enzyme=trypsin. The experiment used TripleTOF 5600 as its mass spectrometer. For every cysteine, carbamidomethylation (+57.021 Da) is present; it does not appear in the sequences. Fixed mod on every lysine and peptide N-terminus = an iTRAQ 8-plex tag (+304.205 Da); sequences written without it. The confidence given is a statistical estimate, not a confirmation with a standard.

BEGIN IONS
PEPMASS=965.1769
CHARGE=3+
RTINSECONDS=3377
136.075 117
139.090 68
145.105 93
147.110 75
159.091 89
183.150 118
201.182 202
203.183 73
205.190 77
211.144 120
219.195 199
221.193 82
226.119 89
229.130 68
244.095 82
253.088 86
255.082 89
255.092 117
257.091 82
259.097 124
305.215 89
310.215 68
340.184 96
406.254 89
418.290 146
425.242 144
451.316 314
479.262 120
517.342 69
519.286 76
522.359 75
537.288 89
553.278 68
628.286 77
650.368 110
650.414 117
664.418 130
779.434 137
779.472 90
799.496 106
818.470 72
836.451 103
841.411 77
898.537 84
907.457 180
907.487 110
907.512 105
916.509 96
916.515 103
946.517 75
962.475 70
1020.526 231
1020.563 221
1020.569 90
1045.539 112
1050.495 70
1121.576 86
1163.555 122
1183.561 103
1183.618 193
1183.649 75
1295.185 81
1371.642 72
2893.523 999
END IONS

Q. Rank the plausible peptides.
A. TMLGEALYPLVDQLEHDAAAK
Probability correct: 98%

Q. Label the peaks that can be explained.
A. 136.08 = imm. Y, 406.25 = b1, 451.32 = y1, 519.29 = b2-H2O, 522.36 = y2, 664.42 = y4, 836.45 = b5, 907.49 = b6, 916.52 = y6, 1020.56 = y16-H2O++, 1020.57 = b7, 1045.54 = y7, 1183.62 = b8

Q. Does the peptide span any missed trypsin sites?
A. No missed cleavages.

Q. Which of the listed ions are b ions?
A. b1, b5, b6, b7 and b8.

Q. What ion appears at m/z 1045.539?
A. mz=1045.539; ion=y7; description=the last 7 residues (EHDAAAK), charge 1+